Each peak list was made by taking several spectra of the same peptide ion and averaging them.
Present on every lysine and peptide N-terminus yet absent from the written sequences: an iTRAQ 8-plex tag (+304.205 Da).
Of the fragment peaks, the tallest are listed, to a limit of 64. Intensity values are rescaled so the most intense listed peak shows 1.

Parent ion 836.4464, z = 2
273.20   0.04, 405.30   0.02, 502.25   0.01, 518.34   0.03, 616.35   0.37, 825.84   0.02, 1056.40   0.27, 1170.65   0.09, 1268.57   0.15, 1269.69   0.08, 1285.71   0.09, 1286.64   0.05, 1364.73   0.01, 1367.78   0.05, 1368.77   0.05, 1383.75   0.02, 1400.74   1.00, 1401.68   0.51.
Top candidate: VLVPDNLDDDPR (good)
PTMs: only the fixed ones | Chemical formula: C65[13C]7H118N19[15N]O25 | Monoisotopic mass: 1670.8782 Da | Share of listed intensity explained: 92% | Bond coverage: 5 of 11 | Source protein: 1,4-alpha-glucan-branching enzyme 2-2, chloroplastic/amyloplastic (SBE2.2, Q9LZS3) | Protein's organism: Arabidopsis thaliana | Stretches of unproven order: L2-V3, P4-D8, P11-R12
Assigned peaks: y4 (502.25), b3 (616.35), y9 (1056.40), b8 (1170.65), y11 (1268.57), y11 13C (1269.69), b9 (1285.71), b9 13C (1286.64), b10-NH3 (1383.75), b10 (1400.74), b10 13C (1401.68)

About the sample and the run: The analysed material came from Arabidopsis thaliana. Which fragmentation method? CID. Fragments were measured at unit resolution, so match them within 0.5 m/z.